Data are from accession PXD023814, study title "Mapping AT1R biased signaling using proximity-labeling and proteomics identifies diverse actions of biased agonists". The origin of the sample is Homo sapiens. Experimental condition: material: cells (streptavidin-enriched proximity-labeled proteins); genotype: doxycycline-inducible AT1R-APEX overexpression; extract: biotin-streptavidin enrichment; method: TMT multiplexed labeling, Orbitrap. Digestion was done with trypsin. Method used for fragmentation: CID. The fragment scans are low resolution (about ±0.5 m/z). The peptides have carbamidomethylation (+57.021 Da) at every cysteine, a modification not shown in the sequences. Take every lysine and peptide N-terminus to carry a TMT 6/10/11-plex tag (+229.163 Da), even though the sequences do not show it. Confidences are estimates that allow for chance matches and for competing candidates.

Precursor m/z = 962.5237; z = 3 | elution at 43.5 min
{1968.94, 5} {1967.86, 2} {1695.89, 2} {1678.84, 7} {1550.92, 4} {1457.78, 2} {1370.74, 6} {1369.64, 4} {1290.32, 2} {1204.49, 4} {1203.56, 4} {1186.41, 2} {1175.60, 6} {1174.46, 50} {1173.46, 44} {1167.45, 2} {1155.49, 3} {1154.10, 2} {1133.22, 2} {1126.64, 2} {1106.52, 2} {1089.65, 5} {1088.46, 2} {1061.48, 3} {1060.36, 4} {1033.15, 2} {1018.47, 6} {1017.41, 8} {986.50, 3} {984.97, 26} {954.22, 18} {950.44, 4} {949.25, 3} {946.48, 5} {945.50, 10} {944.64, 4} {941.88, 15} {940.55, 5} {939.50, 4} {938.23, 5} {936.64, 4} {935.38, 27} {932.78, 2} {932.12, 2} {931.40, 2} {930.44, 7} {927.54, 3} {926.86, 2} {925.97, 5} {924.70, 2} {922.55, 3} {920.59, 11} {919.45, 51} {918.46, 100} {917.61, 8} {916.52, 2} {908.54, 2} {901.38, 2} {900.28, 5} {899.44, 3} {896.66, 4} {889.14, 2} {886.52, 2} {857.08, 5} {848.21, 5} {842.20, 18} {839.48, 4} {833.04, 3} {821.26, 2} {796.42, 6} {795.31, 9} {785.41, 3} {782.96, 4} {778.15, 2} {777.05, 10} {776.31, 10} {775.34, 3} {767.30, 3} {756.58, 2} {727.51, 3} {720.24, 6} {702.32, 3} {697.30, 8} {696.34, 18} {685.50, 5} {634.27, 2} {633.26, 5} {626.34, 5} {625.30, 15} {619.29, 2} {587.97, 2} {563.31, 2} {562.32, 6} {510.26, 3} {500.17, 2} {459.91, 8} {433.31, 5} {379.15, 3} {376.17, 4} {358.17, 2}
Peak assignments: 358.17 y1-H2O, 376.17 y1, 459.91 y7^2, 562.32 y3, 563.31 y3 isotope, 633.26 y4, 634.27 y4 isotope, 720.24 y5, 776.31 b13-H2O^2, 785.41 b13^2, 821.26 y6, 842.20 b14^2, 857.08 y15^2, 899.44 b15^2, 918.46 y7, 919.45 y7 isotope, 935.38 b16^2, 984.97 b17^2, 1017.41 y8, 1018.47 y8 isotope, 1033.15 b18^2, 1060.36 b8, 1061.48 b8 isotope, 1088.46 y9, 1155.49 b9-H2O, 1173.46 b9, 1203.56 y10, 1369.64 b11, 1967.86 b17
Suggested sequence: GSSLQNDEIPVSLIDAVPTSAEGK
ID confidence: 99%
Also possible: n/a
Chemical formula: C119[13C]8H211N29[15N]2O44 | Theoretical neutral mass: 2884.5435 Da | Bond coverage: 13 of 23 | Source protein: FERM and PDZ domain-containing protein 4 (FRMPD4, Q14CM0) | Protein positions: 837-860 | Precursor neutral mass: 2884.549 Da | Order not fixed by the main ion series: G1-E8, P10-V11, S12-L13, E22-G23